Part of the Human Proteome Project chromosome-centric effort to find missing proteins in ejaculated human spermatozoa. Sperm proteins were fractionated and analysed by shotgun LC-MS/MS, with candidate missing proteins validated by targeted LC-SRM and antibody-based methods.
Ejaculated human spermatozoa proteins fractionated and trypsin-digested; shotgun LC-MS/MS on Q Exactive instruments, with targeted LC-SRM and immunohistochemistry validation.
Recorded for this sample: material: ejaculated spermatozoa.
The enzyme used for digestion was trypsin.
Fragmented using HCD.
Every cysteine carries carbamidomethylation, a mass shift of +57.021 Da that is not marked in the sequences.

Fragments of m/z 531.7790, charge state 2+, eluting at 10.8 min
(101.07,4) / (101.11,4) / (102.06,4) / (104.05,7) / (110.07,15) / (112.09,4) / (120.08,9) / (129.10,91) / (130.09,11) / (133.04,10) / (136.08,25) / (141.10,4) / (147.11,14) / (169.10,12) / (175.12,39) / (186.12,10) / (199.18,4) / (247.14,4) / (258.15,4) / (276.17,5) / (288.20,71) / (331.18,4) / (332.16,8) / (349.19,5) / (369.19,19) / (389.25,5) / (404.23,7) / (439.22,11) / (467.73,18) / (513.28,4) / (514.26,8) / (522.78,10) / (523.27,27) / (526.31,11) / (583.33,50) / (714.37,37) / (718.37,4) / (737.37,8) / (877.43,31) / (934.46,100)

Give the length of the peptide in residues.
9 amino acid residues.

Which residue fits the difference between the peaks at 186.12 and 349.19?
The residue mass of tyrosine (Y) is 163.06, which matches the gap of 163.07.

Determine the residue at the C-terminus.
R, that is, arginine.

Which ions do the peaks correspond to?
  175.12 y1 +R
  276.17 y2 +T
  389.25 y3 +L
  526.31 y4 +H
  583.33 y5 +G
  714.37 y6 +M
  877.43 y7 +Y
  439.22 y7^2
  934.46 y8 +G
  467.73 y8^2
  186.12 b2 +KG
  349.19 b3 +Y
  169.10 b2-NH3
  331.18 b3-H2O
  332.16 b3-NH3
  101.11 a1
  522.78 prec-H2O^2
  523.27 prec-NH3^2
  104.05 immonium M
  110.07 immonium H
  112.09 immonium R-NH3
  136.08 immonium Y

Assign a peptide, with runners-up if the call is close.
KGYMGHLTR
How sure: 99%